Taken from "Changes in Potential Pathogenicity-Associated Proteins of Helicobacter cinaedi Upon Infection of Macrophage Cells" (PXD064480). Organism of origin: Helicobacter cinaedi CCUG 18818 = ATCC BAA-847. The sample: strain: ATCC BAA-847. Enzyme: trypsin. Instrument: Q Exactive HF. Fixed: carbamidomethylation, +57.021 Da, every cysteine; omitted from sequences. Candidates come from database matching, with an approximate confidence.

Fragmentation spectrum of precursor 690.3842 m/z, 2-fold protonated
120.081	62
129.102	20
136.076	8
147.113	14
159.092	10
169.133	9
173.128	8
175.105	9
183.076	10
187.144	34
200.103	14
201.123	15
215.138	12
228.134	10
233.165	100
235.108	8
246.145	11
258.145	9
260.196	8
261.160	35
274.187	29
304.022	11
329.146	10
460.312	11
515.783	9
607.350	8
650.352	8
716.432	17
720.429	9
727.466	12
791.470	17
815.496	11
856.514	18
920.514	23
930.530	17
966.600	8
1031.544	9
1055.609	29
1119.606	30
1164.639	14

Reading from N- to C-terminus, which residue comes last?
Lysine, symbol K.

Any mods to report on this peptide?
Yes, namely oxidation on M8.

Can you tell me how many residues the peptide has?
12 residues in total.

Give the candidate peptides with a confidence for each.
FIAQEALM(+15.99)SLLK (0.99)

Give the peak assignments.
m/z 120.081: imm F
m/z 129.102: y1-H2O
m/z 147.113: y1
m/z 173.128: int SL-CO
m/z 200.103: int AQ
m/z 201.123: int SL
m/z 233.165: a2
m/z 260.196: y2
m/z 261.160: b2
m/z 329.146: int AQE
m/z 460.312: y4
m/z 515.783: y9-H2O++
m/z 607.350: y5
m/z 720.429: y6
m/z 727.466: y7-CH4SO
m/z 791.470: y7
m/z 856.514: y8-CH4SO
m/z 920.514: y8
m/z 1031.544: y9-NH3
m/z 1055.609: y10-CH4SO
m/z 1119.606: y10

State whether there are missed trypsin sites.
No, none.